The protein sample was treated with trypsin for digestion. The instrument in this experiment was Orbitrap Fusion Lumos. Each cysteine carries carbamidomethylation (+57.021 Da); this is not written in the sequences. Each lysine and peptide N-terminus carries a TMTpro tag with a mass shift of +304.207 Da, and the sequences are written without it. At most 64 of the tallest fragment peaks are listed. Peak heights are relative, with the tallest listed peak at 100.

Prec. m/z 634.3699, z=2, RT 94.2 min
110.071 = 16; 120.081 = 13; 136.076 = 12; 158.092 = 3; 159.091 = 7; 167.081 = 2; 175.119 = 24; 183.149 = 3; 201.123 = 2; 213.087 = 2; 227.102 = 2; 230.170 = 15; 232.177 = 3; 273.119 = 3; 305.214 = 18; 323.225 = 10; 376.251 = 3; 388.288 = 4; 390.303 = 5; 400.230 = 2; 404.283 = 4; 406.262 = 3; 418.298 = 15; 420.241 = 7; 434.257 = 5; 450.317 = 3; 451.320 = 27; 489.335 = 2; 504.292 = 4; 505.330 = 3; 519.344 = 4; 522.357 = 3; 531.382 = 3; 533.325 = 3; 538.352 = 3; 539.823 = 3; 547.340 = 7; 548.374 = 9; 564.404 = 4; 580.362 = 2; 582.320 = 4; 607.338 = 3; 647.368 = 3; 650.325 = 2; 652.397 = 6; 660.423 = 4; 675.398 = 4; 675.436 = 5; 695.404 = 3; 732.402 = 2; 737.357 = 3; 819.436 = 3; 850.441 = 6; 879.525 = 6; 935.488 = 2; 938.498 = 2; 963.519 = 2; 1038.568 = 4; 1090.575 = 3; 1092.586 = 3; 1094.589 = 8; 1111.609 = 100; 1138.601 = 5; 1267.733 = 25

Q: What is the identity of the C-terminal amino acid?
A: R = arginine.

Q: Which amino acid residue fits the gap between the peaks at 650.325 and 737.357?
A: Here the gap is 87.032, a match for serine (S) with its residue mass of 87.032.

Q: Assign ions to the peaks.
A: y1 (175.119), y6 (650.325), y7 (737.357), y8 (850.441), b1 (418.298), b2 (531.382), b4 (675.436), b6 (879.525), y1-NH3 (158.092), y2-NH3 (273.119), a1 (390.303), parent (1267.733), immonium F (120.081), intact tag (305.214)

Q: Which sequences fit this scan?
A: LLSGFGVDR
Probability: 99%
Also possible: none in contention